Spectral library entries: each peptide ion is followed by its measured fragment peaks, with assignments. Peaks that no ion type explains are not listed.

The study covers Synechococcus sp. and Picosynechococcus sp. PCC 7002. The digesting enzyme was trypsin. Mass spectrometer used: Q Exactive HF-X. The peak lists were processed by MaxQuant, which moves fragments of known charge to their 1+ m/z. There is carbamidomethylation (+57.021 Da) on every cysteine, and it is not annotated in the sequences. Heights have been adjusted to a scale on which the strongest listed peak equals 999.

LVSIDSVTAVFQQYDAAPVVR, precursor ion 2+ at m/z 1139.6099
1293.653 <999> (y11)
1564.805 <971> (y14)
1392.722 <490> (y12)
1463.764 <467> (y13)
470.307 <453> (y4)
612.381 <303> (y6)
1146.587 <295> (y10)
1018.529 <237> (y9)
890.470 <194> (y8)
282.180 <163> (b3-18)
727.404 <143> (y7)
213.160 <132> (b2)
541.343 <118> (y5)
316.149 <104> (internal SID)
1663.864 <86> (y15)
1750.907 <85> (y16)
415.219 <66> (internal VSID)
597.323 <65> (b6-18)
274.187 <62> (y2)
1129.558 <51> (y10-17)
868.474 <49> (b9-18)
403.182 <48> (internal SIDS)
395.267 <43> (b4-18)
696.387 <42> (b7-18)
615.337 <37> (b6)
201.123 <36> (internal SI)
Estimated probability: 99%

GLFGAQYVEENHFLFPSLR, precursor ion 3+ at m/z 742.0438
472.288 <999> (y4)
879.504 <663> (y7)
1487.764 <595> (y12)
619.357 <587> (y5)
1388.695 <575> (y11)
1761.854 <559> (y14-17)
732.438 <517> (y6)
1906.929 <450> (y16)
205.097 <400> (internal FG)
1650.827 <360> (y13)
1016.563 <321> (y8)
257.122 <193> (internal GAQ)
1259.655 <173> (y10)
1130.603 <173> (y9)
694.850 <153> (y11^2+)
228.134 <145> (y4-17^2+)
200.103 <137> (internal AQ)
201.123 <134> (internal SL)
318.181 <110> (b3)
420.187 <109> (internal GAQY)
276.135 <106> (internal FGA)
271.175 <82> (y2-17)
455.259 <80> (y4-17)
229.118 <79> (internal VE)
1027.511 <74> (y17^2+)
292.131 <72> (internal QY)
817.412 <71> (y13-17^2+)
Estimated probability: 99%